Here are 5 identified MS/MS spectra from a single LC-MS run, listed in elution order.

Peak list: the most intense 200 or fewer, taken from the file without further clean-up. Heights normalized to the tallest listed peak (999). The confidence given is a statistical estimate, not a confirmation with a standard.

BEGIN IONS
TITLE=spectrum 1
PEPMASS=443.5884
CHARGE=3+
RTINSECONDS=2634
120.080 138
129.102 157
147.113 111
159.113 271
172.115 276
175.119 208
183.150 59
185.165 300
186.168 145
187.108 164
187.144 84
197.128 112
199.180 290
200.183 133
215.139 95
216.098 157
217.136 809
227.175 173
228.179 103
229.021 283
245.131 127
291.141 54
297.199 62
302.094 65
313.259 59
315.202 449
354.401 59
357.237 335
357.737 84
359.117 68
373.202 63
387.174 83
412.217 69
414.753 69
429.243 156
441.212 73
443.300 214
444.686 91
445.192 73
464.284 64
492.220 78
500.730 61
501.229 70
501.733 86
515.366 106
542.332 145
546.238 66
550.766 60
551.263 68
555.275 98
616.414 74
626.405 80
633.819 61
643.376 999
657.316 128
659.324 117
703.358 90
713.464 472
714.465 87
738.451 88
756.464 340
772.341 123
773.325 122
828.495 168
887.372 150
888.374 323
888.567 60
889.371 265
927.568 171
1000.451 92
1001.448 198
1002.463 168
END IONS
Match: SQSVVDPTVLKR [99%]
Molecular formula: C57H101N17O19
Backbone bonds with an ion: 7 of 11
Species: Homo sapiens
Precursor neutral mass: 1327.743 Da
Peak identities: 713.46 is y6; 357.24 is y6²⁺; 175.12 is y1; 927.57 is y8; 828.50 is y7; 216.10 is b2; 515.37 is y4; 714.47 is y6 isotope; 357.74 is y6²⁺ isotope; 616.41 is y5; 414.75 is y7²⁺; 464.28 is y8²⁺
Likely interfering peptide: MLTINPAK, charge 2, m/z 444.25; its peaks: 147.11 is y1; 245.13 is b2; 315.20 is y3; 429.24 is y4; 542.33 is y5; 643.38 is y6; 756.46 is y7

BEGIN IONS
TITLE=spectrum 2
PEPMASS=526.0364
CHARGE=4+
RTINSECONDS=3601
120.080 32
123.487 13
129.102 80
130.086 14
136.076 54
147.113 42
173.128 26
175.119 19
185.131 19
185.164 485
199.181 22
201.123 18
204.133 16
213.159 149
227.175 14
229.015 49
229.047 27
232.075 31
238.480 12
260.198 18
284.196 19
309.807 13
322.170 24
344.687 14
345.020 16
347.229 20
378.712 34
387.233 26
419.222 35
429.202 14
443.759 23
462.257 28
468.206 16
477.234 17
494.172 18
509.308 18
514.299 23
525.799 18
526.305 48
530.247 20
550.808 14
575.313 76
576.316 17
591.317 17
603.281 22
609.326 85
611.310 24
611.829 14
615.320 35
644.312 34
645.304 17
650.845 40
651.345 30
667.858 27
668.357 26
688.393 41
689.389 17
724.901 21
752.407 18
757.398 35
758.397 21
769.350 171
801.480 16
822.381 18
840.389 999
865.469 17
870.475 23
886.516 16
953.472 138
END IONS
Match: YGKLEPLAEVDLRPQSSAK [90%]
Molecular formula: C93H153N25O30
Backbone bonds with an ion: 7 of 18
Species: Homo sapiens
Precursor neutral mass: 2100.116 Da
Peak identities: 129.10 is y1-H2O; 136.08 is immonium Y; 147.11 is y1; 650.85 is y12²⁺; 615.32 is y11²⁺; 651.35 is y12²⁺ isotope; 443.76 is y8²⁺; 201.12 is y2-NH3; 591.32 is b5; 886.52 is y8; 130.09 is y1-NH3; 550.81 is b10²⁺; 344.69 is b6²⁺
Likely interfering peptide: VIAC(cam)FDSLK, charge 2, m/z 526.78; its peaks: 213.16 is b2; 260.20 is y2; 284.20 is b3; 347.23 is y3; 462.26 is y4; 609.33 is y5; 769.35 is y6; 840.39 is y7; 953.47 is y8

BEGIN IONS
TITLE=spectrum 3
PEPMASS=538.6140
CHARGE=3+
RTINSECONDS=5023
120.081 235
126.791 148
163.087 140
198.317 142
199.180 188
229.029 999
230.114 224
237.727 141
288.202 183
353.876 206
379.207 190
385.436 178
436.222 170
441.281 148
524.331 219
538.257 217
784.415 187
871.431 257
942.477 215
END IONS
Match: DTTQLLASEMVHLR [90%]
Molecular formula: C68H116N20O23S
Backbone bonds with an ion: 5 of 13
Species: Homo sapiens
Precursor neutral mass: 1612.820 Da
Peak identities: 871.43 is y7; 524.33 is y4; 942.48 is y8; 784.42 is y6; 288.20 is y2; 436.22 is y7²⁺

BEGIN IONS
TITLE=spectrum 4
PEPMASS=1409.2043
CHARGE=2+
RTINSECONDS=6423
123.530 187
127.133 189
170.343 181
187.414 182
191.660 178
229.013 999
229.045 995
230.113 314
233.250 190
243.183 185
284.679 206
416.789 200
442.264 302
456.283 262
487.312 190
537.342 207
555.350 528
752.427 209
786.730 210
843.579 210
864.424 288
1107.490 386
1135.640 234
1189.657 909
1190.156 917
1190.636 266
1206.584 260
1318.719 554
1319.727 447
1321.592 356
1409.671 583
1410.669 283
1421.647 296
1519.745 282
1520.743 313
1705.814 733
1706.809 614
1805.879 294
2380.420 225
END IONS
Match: VISAALLEDTVGEVVDVNEC(cam)DLSIEK [90%]
Molecular formula: C120H201N29O46S
Backbone bonds with an ion: 8 of 25
Species: Homo sapiens
Precursor neutral mass: 2816.394 Da
Peak identities: 1705.81 is y15; 1706.81 is y15 isotope; 555.35 is b6; 1107.49 is y9; 1321.59 is y11; 230.11 is int SAA; 1520.74 is y13 isotope; 442.26 is b5; 864.42 is y7; 1519.75 is y13; 1206.58 is y10; 537.34 is b6-H2O

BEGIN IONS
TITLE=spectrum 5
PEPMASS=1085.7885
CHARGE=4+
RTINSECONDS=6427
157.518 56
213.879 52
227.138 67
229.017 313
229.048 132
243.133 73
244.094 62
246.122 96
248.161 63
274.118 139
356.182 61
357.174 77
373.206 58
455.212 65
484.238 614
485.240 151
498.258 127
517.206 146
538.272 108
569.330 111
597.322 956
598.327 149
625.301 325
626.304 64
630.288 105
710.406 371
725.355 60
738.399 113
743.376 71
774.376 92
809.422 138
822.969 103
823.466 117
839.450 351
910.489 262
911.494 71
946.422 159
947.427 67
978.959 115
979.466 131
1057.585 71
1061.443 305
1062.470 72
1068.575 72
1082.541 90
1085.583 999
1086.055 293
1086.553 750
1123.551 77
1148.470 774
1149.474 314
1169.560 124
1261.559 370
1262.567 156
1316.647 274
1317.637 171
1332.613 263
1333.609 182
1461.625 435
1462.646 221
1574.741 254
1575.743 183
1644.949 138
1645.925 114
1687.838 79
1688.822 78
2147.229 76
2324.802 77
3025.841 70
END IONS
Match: SWQDLIETPLTSSGLHYLQTLPLEDSVFSDSAAISPEHR [90%]
Molecular formula: C193H295N49O65
Backbone bonds with an ion: 12 of 38
Species: Homo sapiens
Precursor neutral mass: 4339.125 Da
Peak identities: 625.30 is y5; 1316.65 is y12; 517.21 is b4; 274.12 is b2; 809.42 is y7; 979.47 is y18²⁺ isotope; 1169.56 is y11; 978.96 is y18²⁺; 738.40 is y6; 538.27 is y4; 630.29 is b5; 246.12 is a2; 1082.54 is y10; 743.38 is b6; 455.21 is int PLED; 626.30 is y5 isotope; 725.36 is b6-H2O

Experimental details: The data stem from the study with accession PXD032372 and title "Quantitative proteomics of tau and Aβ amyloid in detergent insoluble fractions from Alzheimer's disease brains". The sample derives from Homo sapiens. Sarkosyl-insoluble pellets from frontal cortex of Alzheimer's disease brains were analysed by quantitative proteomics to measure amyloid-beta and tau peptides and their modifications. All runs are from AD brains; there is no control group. Recorded for this sample: material: frontal cortex; clinical group: Alzheimer's disease. The peptides result from digestion with trypsin. Fragmentation by HCD; spectra measured on Orbitrap Eclipse.